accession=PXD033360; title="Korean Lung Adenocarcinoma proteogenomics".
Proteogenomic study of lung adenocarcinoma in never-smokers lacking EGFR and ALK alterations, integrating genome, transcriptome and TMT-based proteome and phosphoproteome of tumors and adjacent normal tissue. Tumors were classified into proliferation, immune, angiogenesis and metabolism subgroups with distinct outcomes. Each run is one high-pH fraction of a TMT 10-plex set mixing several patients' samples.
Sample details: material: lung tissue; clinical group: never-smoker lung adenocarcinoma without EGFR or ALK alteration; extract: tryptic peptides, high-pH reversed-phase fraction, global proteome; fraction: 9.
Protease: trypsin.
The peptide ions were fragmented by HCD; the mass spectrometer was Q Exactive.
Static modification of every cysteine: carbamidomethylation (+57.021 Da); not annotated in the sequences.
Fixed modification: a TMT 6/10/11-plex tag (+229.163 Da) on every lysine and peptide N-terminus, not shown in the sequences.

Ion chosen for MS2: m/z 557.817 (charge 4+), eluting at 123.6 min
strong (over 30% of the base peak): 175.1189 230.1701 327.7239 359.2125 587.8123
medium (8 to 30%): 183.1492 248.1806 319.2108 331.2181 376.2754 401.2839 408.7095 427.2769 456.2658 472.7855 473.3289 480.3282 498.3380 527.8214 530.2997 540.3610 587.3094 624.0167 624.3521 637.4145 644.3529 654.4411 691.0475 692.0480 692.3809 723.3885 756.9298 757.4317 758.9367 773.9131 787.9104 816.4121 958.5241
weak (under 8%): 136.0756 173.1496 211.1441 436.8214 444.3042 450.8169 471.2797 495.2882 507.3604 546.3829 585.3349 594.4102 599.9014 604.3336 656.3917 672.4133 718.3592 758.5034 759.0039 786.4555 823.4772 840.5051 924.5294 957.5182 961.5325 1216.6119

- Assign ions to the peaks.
  y1 175.1189; int. PL-CO 183.1492; int. PL 211.1441; tag ion 230.1701; y5-NH3++ 319.2108; y5++ 327.7239; y2 331.2181; b1 359.2125; y3-NH3 427.2769; y3 444.3042; b2 456.2658; y8++ 471.2797; b4++ 472.7855; int. PLIR 480.3282; y9++ 527.8214; b5++ 530.2997; y4-NH3 540.3610; y10++ 585.3349; b3 587.3094; b6++ 587.8123; int. MKD 604.3336; y14+++ 624.0167; y14+++ 13C 624.3521; y5-NH3 637.4145; b7++ 644.3529; y5 654.4411; b9++ 723.3885; b10++ 787.9104; int. PMKDD 816.4121; y7-NH3 823.4772; y7 840.5051; y8-NH3 924.5294

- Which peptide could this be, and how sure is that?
  EPMKDDITGEPLIRR
Estimated confidence: 99%

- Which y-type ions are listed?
  y1, y2, y3, y5, y7, y8, y9, y10 and y14.

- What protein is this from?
  Adenylate kinase 2, mitochondrial (AK2, P54819), residues 161 to 175.

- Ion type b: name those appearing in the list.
  b1, b2, b3, b4, b5, b6, b7, b9 and b10.